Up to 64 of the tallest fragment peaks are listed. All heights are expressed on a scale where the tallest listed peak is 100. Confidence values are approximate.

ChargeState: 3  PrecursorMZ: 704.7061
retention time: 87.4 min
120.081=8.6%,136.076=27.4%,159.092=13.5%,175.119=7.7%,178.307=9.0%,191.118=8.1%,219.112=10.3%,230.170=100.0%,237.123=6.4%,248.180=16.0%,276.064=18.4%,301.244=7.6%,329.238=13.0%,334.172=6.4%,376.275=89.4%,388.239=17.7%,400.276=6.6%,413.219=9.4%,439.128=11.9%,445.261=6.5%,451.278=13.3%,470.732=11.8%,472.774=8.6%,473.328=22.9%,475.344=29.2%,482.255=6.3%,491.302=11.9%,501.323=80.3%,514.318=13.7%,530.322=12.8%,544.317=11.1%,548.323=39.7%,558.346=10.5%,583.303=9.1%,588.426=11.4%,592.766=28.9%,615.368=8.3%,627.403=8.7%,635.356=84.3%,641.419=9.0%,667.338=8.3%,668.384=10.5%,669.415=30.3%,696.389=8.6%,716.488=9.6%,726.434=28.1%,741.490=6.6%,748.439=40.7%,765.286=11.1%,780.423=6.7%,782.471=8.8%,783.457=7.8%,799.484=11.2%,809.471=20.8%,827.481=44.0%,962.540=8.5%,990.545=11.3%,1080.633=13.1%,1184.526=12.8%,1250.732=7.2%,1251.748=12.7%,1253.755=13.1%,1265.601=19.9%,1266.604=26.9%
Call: [+229.1629]-TGLPAGTYC[+57.0215]DVISGDK[+229.1629] (confidence 99%)
Mods: a TMT 6/10/11-plex tag on the N-terminus, carbamidomethylation on C9 and a TMT 6/10/11-plex tag on K16 | Molecular formula: C86[13C]8H152N20[15N]2O30S | Mass error: -0.5 ppm | Share of listed intensity explained: 63% | Measured neutral mass: 2111.096 Da
Peaks accounted for: 136.076 = Y immonium, 230.170 = whole tag, 276.064 = C[+57.0215]D internal, 376.275 = y1, 388.239 = b2, 439.128 = YC[+57.0215]D internal, 473.328 = a3, 491.302 = y2, 501.323 = b3, 548.323 = y3, 635.356 = y4, 641.419 = a5, 669.415 = b5, 726.434 = b6, 748.439 = y5, 799.484 = a7, 809.471 = b7-H2O, 827.481 = b7, 962.540 = y7, 990.545 = b8, 1265.601 = b10, 1266.604 = b10 M+1

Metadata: The sample under study is from Mus musculus. Conditions of this sample: material: jejunal tissue. The peptides come from proteins digested with trypsin. Fragmentation was carried out by HCD, with Orbitrap Fusion Lumos as the instrument.